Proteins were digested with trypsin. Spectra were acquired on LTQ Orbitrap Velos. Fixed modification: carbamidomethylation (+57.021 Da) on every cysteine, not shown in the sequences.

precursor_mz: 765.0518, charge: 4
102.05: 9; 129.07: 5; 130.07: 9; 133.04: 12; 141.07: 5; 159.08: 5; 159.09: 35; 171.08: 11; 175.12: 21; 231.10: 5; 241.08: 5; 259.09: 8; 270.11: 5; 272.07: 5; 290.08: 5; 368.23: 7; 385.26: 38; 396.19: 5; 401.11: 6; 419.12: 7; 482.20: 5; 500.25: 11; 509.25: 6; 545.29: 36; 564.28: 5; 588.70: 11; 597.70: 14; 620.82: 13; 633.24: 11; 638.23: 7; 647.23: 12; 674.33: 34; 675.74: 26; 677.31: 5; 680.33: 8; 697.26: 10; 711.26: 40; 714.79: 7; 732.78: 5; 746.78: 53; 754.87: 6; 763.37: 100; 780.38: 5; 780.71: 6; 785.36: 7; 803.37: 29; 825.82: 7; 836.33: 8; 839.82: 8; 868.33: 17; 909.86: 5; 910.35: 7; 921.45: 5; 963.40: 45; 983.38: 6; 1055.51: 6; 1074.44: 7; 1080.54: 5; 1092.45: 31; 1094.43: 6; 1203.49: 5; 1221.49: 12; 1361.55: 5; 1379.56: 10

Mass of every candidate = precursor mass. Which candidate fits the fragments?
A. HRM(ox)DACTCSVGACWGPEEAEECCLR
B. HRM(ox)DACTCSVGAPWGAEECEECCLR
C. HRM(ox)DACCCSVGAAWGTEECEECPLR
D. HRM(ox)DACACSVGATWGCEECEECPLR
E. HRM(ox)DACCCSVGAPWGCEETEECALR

C (HRM(ox)DACCCSVGAAWGTEECEECPLR).

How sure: 0.98
Labelled peaks: 175.12 (y1 +R), 385.26 (y3 +PL), 545.29 (y4 +C), 674.33 (y5 +E), 803.37 (y6 +E), 963.40 (y7 +C), 482.20 (y7++), 1092.45 (y8 +E), 1221.49 (y9 +E), 1379.56 (y11 +GT), 597.70 (b9++), 647.23 (b10++ +V), 675.74 (b11++ +G), 711.26 (b12++ +A), 746.78 (b13++ +A), 839.82 (b14++ +W), 868.33 (b15++ +G), 983.38 (b17++ +TE), 368.23 (y3-NH3), 785.36 (y6-H2O), 1074.44 (y8-H2O), 1203.49 (y9-H2O), 1361.55 (y11-H2O), 270.11 (b4-NH3++), 588.70 (b9-H2O++), 638.23 (b10-H2O++), 129.07 (GA internal), 141.07 (GT-H2O internal), 159.08 (GT internal), 231.10 (TE internal), 241.08 (EE-H2O internal), 259.09 (EE internal), 272.07 (EC-H2O internal), 290.08 (EC internal), 419.12 (EEC internal), 102.05 (immonium E), 133.04 (immonium C(cam)), 159.09 (immonium W)